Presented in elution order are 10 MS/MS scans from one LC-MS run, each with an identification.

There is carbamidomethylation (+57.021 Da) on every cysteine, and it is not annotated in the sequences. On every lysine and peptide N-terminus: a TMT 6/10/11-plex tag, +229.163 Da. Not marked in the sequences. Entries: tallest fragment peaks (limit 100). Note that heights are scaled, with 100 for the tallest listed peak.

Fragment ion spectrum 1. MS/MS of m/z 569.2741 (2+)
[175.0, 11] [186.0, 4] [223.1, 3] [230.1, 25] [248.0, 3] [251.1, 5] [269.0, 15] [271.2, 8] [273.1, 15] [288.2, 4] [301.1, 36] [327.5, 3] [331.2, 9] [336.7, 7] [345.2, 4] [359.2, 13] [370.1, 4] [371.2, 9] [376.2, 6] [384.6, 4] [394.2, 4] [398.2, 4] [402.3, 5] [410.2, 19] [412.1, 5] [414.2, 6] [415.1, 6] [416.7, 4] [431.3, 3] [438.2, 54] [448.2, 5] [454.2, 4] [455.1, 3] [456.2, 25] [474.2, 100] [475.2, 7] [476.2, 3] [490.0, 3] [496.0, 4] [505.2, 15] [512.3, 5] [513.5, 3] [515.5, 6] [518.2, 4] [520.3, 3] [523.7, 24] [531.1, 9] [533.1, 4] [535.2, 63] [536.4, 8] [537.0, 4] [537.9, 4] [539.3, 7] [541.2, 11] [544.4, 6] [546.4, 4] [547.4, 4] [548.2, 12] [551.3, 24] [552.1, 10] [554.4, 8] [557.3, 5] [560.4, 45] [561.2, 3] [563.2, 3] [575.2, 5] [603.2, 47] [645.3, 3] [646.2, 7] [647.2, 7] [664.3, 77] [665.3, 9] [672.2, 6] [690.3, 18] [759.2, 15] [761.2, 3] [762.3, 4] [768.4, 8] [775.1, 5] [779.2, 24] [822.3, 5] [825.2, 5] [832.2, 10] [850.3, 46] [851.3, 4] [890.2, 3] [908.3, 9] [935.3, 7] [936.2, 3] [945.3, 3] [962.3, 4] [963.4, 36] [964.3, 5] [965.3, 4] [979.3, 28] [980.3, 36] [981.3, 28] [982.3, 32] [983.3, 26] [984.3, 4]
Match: EDESCLR
Estimated confidence: 99%
Explained peaks: 175.0 (y1 +R), 288.2 (y2 +L), 448.2 (y3 +C), 535.2 (y4 +S), 664.3 (y5 +E), 779.2 (y6 +D), 359.2 (b1 +E), 474.2 (b2 +D), 603.2 (b3 +E), 690.3 (b4 +S), 850.3 (b5 +C), 963.4 (b6 +L), 271.2 (y2-NH3), 518.2 (y4-NH3), 646.2 (y5-H2O), 456.2 (b2-H2O), 672.2 (b4-H2O), 832.2 (b5-H2O), 945.3 (b6-H2O), 331.2 (a1), 575.2 (a3), 560.4 (prec-H2O 2+), 475.2 (b2 13C), 536.4 (y4 13C), 665.3 (y5 13C), 851.3 (b5 13C), 964.3 (b6 13C)

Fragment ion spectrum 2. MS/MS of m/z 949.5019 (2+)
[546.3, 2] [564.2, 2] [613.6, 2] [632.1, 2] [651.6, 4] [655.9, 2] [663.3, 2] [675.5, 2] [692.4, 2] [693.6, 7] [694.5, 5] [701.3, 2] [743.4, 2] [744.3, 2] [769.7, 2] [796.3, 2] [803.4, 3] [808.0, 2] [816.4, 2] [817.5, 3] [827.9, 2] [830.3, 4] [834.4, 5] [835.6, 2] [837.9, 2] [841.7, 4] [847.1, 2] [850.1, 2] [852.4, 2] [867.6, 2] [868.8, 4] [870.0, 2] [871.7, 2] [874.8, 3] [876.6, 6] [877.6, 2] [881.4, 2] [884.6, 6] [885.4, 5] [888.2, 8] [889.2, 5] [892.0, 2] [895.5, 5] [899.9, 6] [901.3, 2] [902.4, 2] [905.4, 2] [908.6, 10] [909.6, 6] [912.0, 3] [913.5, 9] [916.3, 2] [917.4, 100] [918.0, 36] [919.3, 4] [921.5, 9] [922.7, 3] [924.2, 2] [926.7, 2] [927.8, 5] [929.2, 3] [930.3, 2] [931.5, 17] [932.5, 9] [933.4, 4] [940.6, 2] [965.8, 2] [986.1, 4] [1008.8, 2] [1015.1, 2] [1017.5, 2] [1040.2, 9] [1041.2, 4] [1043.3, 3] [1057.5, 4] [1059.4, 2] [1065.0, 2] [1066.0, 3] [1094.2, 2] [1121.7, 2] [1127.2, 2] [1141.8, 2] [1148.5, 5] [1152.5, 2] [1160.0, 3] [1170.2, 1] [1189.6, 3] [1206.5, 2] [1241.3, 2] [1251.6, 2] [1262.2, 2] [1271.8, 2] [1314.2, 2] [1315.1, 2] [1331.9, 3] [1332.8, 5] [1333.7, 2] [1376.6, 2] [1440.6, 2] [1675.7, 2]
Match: EVSSNAEM(ox)IQTSK
Estimated confidence: 90%
Explained peaks: 564.2 (y3 +TSK), 692.4 (y4 +Q), 1152.5 (y8), 1440.6 (y11 +SSN), 817.5 (b6), 1189.6 (b9-NH3)

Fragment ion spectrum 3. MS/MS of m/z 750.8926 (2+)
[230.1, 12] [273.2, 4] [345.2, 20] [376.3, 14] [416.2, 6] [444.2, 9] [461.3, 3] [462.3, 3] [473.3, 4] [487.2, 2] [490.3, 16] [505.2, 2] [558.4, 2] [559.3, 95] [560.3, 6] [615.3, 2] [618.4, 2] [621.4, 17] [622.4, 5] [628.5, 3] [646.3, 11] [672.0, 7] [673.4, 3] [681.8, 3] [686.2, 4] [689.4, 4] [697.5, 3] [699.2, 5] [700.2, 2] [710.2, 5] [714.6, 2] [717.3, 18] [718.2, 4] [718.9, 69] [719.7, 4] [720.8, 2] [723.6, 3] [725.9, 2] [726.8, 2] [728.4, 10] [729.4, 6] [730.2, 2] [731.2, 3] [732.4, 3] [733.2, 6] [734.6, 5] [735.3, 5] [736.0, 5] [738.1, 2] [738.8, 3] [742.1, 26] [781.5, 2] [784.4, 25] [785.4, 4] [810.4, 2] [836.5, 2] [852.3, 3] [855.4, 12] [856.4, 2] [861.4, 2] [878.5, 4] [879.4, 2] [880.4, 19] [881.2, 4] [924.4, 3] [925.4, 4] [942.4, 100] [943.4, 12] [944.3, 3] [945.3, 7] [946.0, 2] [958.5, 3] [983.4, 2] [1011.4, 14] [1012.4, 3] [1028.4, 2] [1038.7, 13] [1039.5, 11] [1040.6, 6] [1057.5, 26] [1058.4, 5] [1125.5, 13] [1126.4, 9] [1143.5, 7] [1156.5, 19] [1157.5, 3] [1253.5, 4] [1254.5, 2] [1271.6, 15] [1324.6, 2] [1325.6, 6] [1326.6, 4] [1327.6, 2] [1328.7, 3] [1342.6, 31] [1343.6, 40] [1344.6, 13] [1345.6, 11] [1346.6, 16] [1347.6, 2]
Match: DVDSAYMNK
Estimated confidence: 99%
Explained peaks: 376.3 (y1 +K), 490.3 (y2 +N), 621.4 (y3 +M), 784.4 (y4 +Y), 855.4 (y5 +A), 942.4 (y6 +S), 1057.5 (y7 +D), 1156.5 (y8 +V), 345.2 (b1 +D), 444.2 (b2 +V), 559.3 (b3 +D), 646.3 (b4 +S), 717.3 (b5 +A), 880.4 (b6 +Y), 1011.4 (b7 +M), 1125.5 (b8 +N), 473.3 (y2-NH3), 924.4 (y6-H2O), 925.4 (y6-NH3), 416.2 (a2), 983.4 (a7), 742.1 (prec-H2O 2+), 560.3 (b3 13C), 622.4 (y3 13C), 718.2 (b5 13C), 785.4 (y4 13C), 856.4 (y5 13C), 881.2 (b6 13C), 943.4 (y6 13C), 1012.4 (b7 13C), 1058.4 (y7 13C), 1126.4 (b8 13C), 1157.5 (y8 13C)

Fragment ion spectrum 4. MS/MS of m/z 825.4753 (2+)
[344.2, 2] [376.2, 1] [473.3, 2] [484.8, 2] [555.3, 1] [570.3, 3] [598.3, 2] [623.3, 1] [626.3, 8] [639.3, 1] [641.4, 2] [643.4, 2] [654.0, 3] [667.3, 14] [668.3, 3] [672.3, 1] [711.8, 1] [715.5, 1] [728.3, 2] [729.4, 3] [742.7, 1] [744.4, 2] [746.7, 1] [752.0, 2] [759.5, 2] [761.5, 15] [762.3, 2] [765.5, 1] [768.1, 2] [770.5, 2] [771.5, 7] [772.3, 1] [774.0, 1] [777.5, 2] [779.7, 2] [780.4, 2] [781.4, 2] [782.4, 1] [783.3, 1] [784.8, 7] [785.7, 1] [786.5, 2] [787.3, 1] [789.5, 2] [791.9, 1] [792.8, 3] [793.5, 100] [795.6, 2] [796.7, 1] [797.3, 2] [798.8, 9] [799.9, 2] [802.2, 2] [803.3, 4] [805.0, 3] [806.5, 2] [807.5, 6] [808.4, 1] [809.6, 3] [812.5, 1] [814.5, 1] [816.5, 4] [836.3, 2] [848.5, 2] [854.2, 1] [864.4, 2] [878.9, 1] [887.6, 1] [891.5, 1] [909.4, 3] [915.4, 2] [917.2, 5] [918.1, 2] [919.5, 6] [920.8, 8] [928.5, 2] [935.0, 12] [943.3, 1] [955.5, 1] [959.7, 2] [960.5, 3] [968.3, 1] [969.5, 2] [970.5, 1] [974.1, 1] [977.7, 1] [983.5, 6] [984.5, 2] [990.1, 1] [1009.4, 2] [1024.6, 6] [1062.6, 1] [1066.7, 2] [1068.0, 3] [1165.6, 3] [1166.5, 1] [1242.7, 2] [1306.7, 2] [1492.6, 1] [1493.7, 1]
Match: NPNAPM(ox)LPPPK
Estimated confidence: 90%
Explained peaks: 473.3 (y2 +PK), 570.3 (y3 +P), 667.3 (y4 +P), 780.4 (y5 +L), 1024.6 (y7 +PM(ox)), 1306.7 (y10 +PNA), 654.0 (y10 2+), 344.2 (b1 +N), 626.3 (b4 +PNA), 983.5 (b7 +PM(ox)L), 816.5 (prec-H2O 2+), 668.3 (y4 13C), 984.5 (b7 13C)

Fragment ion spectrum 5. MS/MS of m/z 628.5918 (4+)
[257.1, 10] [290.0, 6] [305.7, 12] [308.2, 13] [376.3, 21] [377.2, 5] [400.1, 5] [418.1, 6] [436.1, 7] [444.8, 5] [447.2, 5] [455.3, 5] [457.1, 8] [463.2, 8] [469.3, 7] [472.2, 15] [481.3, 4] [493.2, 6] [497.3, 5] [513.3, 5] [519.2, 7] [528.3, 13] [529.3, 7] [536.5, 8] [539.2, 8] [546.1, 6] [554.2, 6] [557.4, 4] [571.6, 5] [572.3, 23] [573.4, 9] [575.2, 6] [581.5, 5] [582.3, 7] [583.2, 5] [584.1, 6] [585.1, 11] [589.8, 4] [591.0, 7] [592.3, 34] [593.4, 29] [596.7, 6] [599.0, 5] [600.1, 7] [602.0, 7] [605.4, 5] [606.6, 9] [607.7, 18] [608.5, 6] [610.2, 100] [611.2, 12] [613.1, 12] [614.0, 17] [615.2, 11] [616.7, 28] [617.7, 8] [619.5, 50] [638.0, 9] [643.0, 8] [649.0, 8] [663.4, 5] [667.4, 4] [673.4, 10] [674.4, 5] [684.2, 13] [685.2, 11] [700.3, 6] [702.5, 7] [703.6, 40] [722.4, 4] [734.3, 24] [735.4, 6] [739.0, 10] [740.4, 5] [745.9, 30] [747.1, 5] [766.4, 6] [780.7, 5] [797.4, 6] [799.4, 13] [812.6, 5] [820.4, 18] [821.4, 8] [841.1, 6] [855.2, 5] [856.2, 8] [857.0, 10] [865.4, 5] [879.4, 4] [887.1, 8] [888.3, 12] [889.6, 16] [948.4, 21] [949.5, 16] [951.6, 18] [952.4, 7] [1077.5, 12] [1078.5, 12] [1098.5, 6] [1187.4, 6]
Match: CICAPGFAPKPDEPHK
Estimated confidence: 99%
Explained peaks: 376.3 (y1 +K), 513.3 (y2 +H), 610.2 (y3 +P), 305.7 (y3 2+), 703.6 (y8 2+), 739.0 (y9 2+ +A), 812.6 (y10 2+ +F), 841.1 (y11 2+ +G), 889.6 (y12 2+ +P), 663.4 (b3 +CIC), 734.3 (b4 +A), 888.3 (b6 +PG), 887.1 (b12 2+), 592.3 (y3-H2O), 820.4 (b11-H2O 2+), 951.6 (y6 or b13 2+), 377.2 (y1 13C), 611.2 (y3 13C), 735.4 (b4 13C)

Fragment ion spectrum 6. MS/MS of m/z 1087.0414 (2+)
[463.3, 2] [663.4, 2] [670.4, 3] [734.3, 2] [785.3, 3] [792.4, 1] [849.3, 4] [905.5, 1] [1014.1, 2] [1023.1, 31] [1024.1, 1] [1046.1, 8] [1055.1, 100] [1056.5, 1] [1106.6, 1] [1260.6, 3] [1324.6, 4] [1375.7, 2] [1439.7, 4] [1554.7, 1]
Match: M(ox)EIDDM(ox)ASNIETVSK
Estimated confidence: 90%
Explained peaks: 463.3 (y2 +SK), 663.4 (y4 +TV), 792.4 (y5 +E), 905.5 (y6 +I), 1106.6 (y8 +SN), 1324.6 (y10 +M(ox)A), 1439.7 (y11 +D), 1554.7 (y12 +D), 734.3 (b4), 849.3 (b5 +D)

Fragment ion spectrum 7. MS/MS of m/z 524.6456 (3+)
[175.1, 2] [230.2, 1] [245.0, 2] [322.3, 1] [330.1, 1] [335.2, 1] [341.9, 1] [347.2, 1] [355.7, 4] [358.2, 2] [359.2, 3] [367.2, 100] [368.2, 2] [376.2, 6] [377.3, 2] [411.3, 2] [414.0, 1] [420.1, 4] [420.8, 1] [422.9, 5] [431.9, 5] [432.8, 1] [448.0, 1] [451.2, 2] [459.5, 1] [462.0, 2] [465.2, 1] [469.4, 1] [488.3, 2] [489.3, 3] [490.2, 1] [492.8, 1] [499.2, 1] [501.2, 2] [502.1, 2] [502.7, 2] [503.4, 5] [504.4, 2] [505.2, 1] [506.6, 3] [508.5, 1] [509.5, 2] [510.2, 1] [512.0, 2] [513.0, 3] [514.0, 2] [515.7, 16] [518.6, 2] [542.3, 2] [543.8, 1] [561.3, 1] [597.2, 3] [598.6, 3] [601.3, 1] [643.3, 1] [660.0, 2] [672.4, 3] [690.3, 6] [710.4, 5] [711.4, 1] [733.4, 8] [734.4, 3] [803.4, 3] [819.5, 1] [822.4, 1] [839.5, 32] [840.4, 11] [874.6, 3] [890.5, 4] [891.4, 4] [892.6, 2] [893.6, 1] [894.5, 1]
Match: VPNGIEPM(ox)LK
Estimated confidence: 98%
Explained peaks: 376.2 (y1 +K), 489.3 (y2 +L), 733.4 (y4 +PM(ox)), 367.2 (y4 2+), 431.9 (y5 2+ +E), 488.3 (y6 2+ +I), 597.2 (b4), 710.4 (b5 +I), 355.7 (b5 2+), 839.5 (b6 +E), 359.2 (y1-NH3), 411.3 (b6-H2O 2+), 377.3 (y1 13C), 490.2 (y2 13C), 711.4 (b5 13C), 734.4 (y4 13C), 840.4 (b6 13C)

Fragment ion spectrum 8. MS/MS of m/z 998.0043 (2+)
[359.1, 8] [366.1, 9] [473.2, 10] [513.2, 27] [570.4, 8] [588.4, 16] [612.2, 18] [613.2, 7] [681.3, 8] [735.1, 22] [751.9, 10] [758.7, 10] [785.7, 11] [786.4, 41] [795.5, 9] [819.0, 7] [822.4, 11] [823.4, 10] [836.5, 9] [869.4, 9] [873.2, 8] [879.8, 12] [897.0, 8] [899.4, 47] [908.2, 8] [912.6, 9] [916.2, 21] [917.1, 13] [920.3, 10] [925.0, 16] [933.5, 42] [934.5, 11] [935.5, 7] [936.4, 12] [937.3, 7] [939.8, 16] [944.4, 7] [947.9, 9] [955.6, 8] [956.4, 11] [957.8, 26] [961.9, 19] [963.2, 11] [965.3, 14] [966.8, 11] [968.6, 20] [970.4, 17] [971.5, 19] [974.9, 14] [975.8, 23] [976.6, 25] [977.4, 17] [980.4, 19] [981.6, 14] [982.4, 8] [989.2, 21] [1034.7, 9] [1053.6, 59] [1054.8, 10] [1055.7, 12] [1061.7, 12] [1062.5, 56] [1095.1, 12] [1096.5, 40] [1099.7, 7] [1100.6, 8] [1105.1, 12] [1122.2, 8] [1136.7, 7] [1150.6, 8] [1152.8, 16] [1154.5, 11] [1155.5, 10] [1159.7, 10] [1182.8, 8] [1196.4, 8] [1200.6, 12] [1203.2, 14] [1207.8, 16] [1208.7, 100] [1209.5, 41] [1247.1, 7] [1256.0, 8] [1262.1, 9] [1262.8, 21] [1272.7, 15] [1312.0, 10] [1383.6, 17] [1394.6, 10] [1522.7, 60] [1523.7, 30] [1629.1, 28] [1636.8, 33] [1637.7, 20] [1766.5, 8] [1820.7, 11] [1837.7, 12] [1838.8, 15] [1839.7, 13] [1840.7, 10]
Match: ENPSEIYPIMNTTTR
Estimated confidence: 99%
Explained peaks: 836.5 (y7), 933.5 (y8 +P), 1096.5 (y9 +Y), 1522.7 (y13), 1636.8 (y14 +N), 819.0 (y14 2+), 359.1 (b1 +E), 473.2 (b2 +N), 570.4 (b3 +P), 786.4 (b5 +SE), 899.4 (b6 +I), 1062.5 (b7 +Y), 1272.7 (b9 +PI), 1820.7 (b14), 989.2 (prec-H2O 2+), 934.5 (y8 13C), 1523.7 (y13 13C), 1637.7 (y14 13C)

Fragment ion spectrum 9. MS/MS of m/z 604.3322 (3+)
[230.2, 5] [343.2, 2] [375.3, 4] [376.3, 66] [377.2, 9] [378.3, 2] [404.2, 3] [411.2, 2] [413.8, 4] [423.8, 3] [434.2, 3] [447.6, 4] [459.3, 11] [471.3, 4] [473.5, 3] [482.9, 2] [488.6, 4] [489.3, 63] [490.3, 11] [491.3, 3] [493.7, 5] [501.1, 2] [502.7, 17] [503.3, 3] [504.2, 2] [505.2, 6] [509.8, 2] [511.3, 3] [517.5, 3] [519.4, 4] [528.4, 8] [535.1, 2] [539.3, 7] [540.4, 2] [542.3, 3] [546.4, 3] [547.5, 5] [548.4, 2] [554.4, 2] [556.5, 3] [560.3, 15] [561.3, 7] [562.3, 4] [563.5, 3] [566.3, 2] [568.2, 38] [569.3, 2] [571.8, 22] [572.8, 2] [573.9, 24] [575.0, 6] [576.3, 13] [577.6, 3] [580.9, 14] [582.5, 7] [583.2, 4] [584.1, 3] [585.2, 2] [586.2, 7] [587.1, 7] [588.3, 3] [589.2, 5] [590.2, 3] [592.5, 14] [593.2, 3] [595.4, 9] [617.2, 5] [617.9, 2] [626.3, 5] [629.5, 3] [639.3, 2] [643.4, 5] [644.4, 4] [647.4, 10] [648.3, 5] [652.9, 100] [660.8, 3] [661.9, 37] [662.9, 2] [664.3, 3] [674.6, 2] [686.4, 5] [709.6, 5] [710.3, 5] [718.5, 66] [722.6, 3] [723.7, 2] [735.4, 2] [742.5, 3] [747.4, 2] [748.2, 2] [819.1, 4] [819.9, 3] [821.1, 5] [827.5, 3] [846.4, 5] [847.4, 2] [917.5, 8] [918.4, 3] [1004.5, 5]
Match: IETLCASCSALK
Estimated confidence: 99%
Explained peaks: 376.3 (y1 +K), 489.3 (y2 +L), 560.3 (y3 +A), 647.4 (y4 +S), 343.2 (b1 +I), 686.4 (b4 +ETL), 846.4 (b5 +C), 917.5 (b6 +A), 459.3 (b6 2+), 1004.5 (b7 +S), 502.7 (b7 2+), 661.9 (b10 2+ +CSA), 718.5 (b11 2+ +L), 573.9 (b8-H2O 2+), 652.9 (b10-H2O 2+), 377.2 (y1 13C), 490.3 (y2 13C), 561.3 (y3 13C), 648.3 (y4 13C), 847.4 (b5 13C), 918.4 (b6 13C)

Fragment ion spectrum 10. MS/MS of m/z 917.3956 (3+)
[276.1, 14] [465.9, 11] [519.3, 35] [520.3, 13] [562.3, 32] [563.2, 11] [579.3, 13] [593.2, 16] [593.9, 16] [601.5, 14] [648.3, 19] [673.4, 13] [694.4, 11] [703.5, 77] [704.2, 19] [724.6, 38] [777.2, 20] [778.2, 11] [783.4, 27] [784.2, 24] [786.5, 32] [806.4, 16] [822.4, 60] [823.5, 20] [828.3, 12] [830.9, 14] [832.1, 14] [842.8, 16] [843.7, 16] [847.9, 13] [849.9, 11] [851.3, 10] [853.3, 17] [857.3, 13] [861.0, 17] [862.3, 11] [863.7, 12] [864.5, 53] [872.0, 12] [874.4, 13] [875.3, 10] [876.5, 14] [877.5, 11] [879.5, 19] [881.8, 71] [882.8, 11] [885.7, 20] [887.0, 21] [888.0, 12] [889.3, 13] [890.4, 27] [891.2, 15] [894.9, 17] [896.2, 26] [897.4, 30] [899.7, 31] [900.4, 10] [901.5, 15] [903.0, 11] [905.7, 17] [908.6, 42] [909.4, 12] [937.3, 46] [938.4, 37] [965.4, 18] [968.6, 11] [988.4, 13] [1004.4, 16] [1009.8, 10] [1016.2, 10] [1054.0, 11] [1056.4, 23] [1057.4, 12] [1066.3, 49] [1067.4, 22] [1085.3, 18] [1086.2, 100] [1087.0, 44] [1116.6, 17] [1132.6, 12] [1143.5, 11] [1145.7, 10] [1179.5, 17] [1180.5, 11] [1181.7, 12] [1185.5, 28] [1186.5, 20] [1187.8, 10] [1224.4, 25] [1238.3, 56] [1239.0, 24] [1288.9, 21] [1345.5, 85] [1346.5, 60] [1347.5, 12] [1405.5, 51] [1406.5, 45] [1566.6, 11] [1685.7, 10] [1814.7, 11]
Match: FANPYSM(ox)ECPELECEEGWTR
Estimated confidence: 99%
Explained peaks: 276.1 (y2 +TR), 519.3 (y4 +GW), 648.3 (y5 +E), 937.3 (y7 +CE), 1066.3 (y8 +E), 1179.5 (y9 +L), 1405.5 (y11 +PE), 703.5 (y11 2+), 783.4 (y12 2+ +C), 847.9 (y13 2+ +E), 1187.8 (y19 2+), 562.3 (b3 +FAN), 822.4 (b5 +PY), 1056.4 (b7 +SM(ox)), 1185.5 (b8 +E), 1345.5 (b9 +C), 786.5 (b11 2+ +PE), 842.8 (b12 2+ +L), 1116.6 (b16 2+), 1238.3 (b18 2+ +GW), 777.2 (y6 or b11-H2O 2+), 520.3 (y4 13C), 563.2 (b3 13C), 823.5 (b5 13C), 1057.4 (b7 13C), 1067.4 (y8 13C), 1180.5 (y9 13C), 1186.5 (b8 13C), 1346.5 (b9 13C), 1406.5 (y11 13C)

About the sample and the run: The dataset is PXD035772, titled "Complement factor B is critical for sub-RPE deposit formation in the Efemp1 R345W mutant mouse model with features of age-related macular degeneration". This sample is of Mus musculus origin. Digestion protease: trypsin. Acquired on Orbitrap Fusion Lumos with CID. Fragment m/z values are accurate only to about 0.5.